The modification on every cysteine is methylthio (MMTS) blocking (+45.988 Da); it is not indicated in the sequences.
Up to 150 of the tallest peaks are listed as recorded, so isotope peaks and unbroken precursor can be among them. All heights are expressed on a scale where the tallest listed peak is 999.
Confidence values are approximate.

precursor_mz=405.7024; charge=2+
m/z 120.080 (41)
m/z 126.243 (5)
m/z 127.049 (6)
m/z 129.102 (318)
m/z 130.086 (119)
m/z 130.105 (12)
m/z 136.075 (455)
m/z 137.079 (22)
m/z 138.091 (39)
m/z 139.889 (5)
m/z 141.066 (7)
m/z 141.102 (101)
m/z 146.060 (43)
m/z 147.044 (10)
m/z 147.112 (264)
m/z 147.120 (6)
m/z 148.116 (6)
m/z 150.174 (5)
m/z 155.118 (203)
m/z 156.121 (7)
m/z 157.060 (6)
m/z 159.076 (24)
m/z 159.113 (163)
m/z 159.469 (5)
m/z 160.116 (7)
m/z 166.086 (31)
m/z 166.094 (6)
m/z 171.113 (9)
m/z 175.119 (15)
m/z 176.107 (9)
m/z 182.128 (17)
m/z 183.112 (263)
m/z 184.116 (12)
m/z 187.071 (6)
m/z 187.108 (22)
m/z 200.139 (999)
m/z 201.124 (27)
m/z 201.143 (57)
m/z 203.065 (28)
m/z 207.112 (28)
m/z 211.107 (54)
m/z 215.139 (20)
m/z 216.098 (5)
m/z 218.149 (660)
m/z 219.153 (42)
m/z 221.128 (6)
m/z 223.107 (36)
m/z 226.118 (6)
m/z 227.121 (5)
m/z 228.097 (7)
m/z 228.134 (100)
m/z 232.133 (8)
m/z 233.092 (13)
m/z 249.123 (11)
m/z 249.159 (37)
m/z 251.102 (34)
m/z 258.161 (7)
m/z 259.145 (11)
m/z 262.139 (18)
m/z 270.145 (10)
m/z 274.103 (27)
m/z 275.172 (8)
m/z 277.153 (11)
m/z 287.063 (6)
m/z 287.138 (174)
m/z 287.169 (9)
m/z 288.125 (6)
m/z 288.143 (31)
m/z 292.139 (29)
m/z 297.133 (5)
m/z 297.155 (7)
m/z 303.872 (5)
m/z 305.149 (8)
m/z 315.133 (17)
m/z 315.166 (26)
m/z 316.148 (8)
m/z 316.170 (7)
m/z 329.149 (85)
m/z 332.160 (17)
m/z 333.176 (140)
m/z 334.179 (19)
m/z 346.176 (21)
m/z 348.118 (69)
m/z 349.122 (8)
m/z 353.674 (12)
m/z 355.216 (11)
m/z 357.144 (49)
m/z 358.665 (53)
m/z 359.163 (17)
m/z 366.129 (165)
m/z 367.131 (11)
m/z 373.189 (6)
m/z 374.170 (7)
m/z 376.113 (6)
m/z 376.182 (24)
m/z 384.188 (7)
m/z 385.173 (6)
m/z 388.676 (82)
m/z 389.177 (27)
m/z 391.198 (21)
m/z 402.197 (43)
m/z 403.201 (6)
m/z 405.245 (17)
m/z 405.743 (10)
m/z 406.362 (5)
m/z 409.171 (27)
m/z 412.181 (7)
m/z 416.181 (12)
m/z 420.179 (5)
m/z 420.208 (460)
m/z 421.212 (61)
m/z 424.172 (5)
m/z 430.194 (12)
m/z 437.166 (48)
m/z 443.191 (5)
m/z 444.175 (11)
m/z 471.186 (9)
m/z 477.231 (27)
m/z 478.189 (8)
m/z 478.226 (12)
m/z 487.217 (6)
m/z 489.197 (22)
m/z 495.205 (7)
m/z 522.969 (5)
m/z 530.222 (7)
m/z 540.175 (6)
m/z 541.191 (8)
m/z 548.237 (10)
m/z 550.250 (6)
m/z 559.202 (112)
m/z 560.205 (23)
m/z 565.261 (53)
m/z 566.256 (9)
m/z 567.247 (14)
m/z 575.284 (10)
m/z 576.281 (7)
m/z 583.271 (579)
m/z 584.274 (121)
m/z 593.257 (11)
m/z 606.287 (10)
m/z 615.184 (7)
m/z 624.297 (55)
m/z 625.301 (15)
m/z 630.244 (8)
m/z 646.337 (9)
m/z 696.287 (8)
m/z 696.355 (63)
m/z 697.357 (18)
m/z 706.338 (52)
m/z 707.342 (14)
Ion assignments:
147.112: y1 +K
218.149: y2 +A
333.176: y3 +D
420.208: y4 +S
583.271: y5 +Y
292.139: y5^2
696.355: y6 +L
228.134: b2 +NL
391.198: b3 +Y
478.226: b4 +S
593.257: b5 +D
129.102: y1-H2O
130.086: y1-NH3
201.124: y2-NH3
315.166: y3-H2O
316.148: y3-NH3
402.197: y4-H2O
565.261: y5-H2O
211.107: b2-NH3
373.189: b3-H2O
374.170: b3-NH3
200.139: a2
159.076: int(DA-CO)
187.071: int(DA)
203.065: int(SD)
223.107: int(YS-CO)
233.092: int(YS-H2O)
249.159: int(LY-CO)
251.102: int(YS)
274.103: int(SDA)
277.153: int(LY)
348.118: int(YSD-H2O)
366.129: int(YSD)
437.166: int(YSDA)
136.075: Y immonium
130.105: y1-H2O M+1
137.079: Y immonium M+1
148.116: y1 M+1
201.143: a2 M+1
219.153: y2 M+1
316.170: y3-H2O M+1
334.179: y3 M+1
349.122: int(YSD-H2O) M+1
367.131: int(YSD) M+1
403.201: y4-H2O M+1
421.212: y4 M+1
584.274: y5 M+1
697.357: y6 M+1
Leading candidate: NLYSDAK (prob. 99%)
Theoretical neutral mass: 809.3919 Da | Precursor error: -2.1 ppm | Explained intensity: 68% | Bonds covered: 6 of 6 | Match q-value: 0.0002 | Order taken from the database: none

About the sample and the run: Species: Marchantia polymorpha. Enzyme: trypsin. Fragment spectra were generated by HCD and measured on Orbitrap Exploris 480.